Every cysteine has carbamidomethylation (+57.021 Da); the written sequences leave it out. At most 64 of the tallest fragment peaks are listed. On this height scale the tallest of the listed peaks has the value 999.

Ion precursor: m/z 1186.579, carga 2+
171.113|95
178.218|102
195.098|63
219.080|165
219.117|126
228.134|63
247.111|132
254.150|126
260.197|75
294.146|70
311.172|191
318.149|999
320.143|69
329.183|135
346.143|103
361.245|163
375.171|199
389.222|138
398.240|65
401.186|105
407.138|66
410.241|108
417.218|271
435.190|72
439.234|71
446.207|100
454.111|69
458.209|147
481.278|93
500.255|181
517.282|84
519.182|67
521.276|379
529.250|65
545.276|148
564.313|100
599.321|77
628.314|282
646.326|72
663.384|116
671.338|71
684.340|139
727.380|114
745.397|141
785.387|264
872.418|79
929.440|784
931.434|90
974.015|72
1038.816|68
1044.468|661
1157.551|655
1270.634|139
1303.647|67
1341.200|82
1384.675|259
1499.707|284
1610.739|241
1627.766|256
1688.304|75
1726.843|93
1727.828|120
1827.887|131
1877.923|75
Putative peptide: VAM[+15.9949]VQTVQDNIIDGSTYCTIK (0.99)
Modified residues: oxidation on M3
Elemental formula: C100H166N26O36S2
Theoretical neutral mass: 2371.1399 Da
Intensity explained: 77%
Bonds covered: 18 of 20
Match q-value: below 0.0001
Protein: Hypothetical lipoprotein (Fjoh_0159, A5FNM6)
Measured neutral mass: 2371.143 Da
Order taken from the database: V1-A2, I20-K21
Assignments: y(2) +IK (260.20), y(3) +T (361.25), y(4) +C (521.28), y(5) +Y (684.34), y(6) +T (785.39), y(7) +S (872.42), y(8) +G (929.44), y(9) +D (1044.47), y(10) +I (1157.55), y(11) +I (1270.63), y(12) +N (1384.68), y(13) +D (1499.71), y(14) +Q (1627.77), y(15) +V (1726.84), y(16) +T (1827.89), b(2) +VA (171.11), b(3) +M[+15.9949] (318.15), b(4) +V (417.22), b(5) +Q (545.28), b(6) +T (646.33), b(7) +V (745.40), y(14)-NH3 (1610.74), b(3)-CH4SO (254.15), b(5)-CH4SO (481.28), b(6)-H2O (628.31), b(7)-H2O (727.38), a(4) (389.22), a(5) (517.28), internal AM[+15.9949] (219.08), internal M[+15.9949]V-CO (219.12), internal VQ (228.13), internal M[+15.9949]V (247.11), internal VQT-H2O (311.17), internal VQT (329.18), internal M[+15.9949]VQ (375.17), internal AM[+15.9949]VQ (446.21)

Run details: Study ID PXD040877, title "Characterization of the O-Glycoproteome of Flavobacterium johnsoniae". Taxon: Flavobacterium johnsoniae UW101. Sample details: strain: UW101; extract: SDS-PAGE gel bands, trypsin digest. For digestion, trypsin was used. Measurements were performed with Orbitrap Fusion Lumos as the instrument.